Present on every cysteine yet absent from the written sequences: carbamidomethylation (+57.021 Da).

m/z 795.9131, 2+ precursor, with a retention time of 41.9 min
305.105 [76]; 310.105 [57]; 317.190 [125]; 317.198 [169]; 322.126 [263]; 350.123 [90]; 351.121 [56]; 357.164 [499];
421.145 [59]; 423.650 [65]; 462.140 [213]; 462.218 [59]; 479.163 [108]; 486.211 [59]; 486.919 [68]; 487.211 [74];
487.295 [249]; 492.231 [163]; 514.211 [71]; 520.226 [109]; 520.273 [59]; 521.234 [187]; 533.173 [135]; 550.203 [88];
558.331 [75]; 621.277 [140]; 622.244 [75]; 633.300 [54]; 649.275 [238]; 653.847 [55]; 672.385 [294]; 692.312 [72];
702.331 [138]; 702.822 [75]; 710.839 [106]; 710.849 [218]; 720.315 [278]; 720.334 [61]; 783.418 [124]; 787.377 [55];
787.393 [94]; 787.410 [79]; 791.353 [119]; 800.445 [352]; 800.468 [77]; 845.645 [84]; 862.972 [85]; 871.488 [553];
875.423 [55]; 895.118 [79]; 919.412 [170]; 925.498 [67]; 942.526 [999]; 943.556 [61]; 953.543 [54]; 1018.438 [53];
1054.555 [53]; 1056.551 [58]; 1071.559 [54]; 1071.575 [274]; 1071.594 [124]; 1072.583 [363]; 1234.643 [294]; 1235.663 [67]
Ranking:
* GIWYEAAQNAGIGLK: 0.99
PTMs: none; Chemical formula: C73H111N19O21; Monoisotopic mass: 1589.8202 Da; Explained intensity: 45%; Backbone bonds with an ion: 7 of 14; Order not shown by the fragments: G1-I2, N9-K15
Peaks accounted for: 520.27 [b4], 649.28 [b5], 672.39 [y7], 702.33 [b6-H2O], 710.85 [y13++], 720.33 [b6], 783.42 [y8-NH3], 787.41 [precursor-NH3++], 791.35 [b7], 800.47 [y8], 871.49 [y9], 919.41 [b8], 925.50 [y10-NH3], 942.53 [y10], 1054.56 [y11-NH3], 1071.58 [y11], 1072.58 [y11 iso1], 1234.64 [y12], 1235.66 [y12 iso1]

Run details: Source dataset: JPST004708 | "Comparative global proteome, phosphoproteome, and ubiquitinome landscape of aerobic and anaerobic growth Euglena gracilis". The material is from Euglena gracilis. Sample conditions: strain: NIES-48; material: cells; treatment: anaerobic (sealed, dark, no shaking, 2 days); medium: nitrogen-free modified Cramer-Myers medium pH 3.5; extract: K-epsilon-GG ubiquitin remnant peptide enrichment; method: timsTOF HT, 60 min gradient, DDA. Peptides were produced with trypsin as the protease.